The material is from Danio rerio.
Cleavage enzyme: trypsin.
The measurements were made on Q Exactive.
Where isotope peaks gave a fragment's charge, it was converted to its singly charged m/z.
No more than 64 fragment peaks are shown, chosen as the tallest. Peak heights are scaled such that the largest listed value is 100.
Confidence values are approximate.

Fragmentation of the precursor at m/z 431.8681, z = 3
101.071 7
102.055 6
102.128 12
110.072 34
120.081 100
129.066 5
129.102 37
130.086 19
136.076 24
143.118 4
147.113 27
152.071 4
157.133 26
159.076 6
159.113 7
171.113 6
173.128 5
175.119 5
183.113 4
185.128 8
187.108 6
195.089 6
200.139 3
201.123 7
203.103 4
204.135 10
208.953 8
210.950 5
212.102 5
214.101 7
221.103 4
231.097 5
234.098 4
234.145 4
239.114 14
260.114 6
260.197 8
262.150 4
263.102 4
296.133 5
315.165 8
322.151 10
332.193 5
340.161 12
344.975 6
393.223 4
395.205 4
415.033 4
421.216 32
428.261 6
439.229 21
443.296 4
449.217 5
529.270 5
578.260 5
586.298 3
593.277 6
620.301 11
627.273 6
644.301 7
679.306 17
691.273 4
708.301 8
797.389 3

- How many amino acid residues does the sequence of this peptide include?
  It has 11 residues.

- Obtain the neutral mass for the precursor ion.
  From (m/z − 1.00728) × 3 we get 1292.582 Da.

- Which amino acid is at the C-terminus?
  K (lysine).

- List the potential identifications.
  HTTVFDNM(+15.99)QGK
Probability: 99%
Next best: none close

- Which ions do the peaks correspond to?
  120.081 [Imm-F], 129.102 [y1-H2O], 110.072 [Imm-H], 421.216 [b4-H2O], 147.113 [y1], 439.229 [b4], 130.086 [y1-NH3], 239.114 [b2], 340.161 [b3], 322.151 [b3-H2O], 204.135 [y2], 708.301 [y6], 315.165 [y3-NH3], 201.123 [internal TV], 644.301 [y6-CH4SO], 101.071 [Imm-Q], 593.277 [y5], 187.108 [y2-NH3], 173.128 [internal TV-CO], 332.193 [y3], 529.270 [y5-CH4SO], 221.103 [b2-H2O], 203.103 [internal TT], 691.273 [y6-NH3], 263.102 [internal FD], 183.113 [internal TV-H2O], 586.298 [b5]

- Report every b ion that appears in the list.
  b2, b3, b4 and b5.

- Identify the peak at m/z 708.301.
  m/z 708.301: y6, the last 6 residues (DNMQGK), charge 1+.